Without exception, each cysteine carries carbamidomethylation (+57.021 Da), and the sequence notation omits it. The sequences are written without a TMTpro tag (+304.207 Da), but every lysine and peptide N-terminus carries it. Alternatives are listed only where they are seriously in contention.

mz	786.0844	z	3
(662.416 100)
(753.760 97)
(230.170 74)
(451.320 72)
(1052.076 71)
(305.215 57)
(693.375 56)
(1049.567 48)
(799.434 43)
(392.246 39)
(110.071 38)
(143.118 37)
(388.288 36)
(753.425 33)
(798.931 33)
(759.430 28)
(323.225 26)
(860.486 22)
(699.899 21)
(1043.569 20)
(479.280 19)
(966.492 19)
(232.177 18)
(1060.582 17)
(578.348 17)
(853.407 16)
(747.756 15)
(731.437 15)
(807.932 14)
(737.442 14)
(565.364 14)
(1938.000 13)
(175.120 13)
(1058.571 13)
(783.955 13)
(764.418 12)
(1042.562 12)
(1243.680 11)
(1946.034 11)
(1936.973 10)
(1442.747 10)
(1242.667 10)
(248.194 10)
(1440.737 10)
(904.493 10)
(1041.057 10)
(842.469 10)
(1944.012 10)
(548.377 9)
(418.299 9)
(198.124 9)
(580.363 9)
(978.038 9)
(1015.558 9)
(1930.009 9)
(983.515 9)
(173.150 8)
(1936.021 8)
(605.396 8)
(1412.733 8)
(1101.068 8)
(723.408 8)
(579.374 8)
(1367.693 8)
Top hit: SSVDCLKES[+79.9663]PNK (prob. 0.99)
PTMs: phosphorylation on S9
Molecular formula: C79[13C]21H170N19[15N]6O34PS
Calculated monoisotopic mass: 2355.2327 Da
Explained intensity: 41%
Cleavages seen: 11 of 11
Species: Homo sapiens
Order not shown by the fragments: none
Fragment matches: 305.215 [intact tag]; 392.246 [b1]; 451.320 [y1]; 479.280 [b2]; 565.364 [y2]; 578.348 [b3]; 662.416 [y3]; 693.375 [b4]; 699.899 [b7^2+]; 731.437 [y4-H3PO4]; 753.425 [p-H3PO4^3+]; 764.418 [b8^2+]; 798.931 [b9-H3PO4^2+]; 799.434 [b9-H3PO4^2+ M+1]; 853.407 [b5]; 860.486 [y5-H3PO4]; 966.492 [b6]

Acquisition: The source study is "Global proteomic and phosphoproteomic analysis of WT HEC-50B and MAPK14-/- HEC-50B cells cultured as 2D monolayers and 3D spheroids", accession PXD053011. Species of origin: Homo sapiens. Conditions of this sample: strain: HEC-50B; material: cells; time: 12 days culture; extract: phosphopeptides (Fe-NTA enrichment); mixed conditions: wild type and MAPK14 knockout, 2D monolayer and 3D spheroid; fraction: 2. Cleaved with trypsin. The measurements used Orbitrap Exploris 480 as the mass spectrometer and HCD for fragmentation.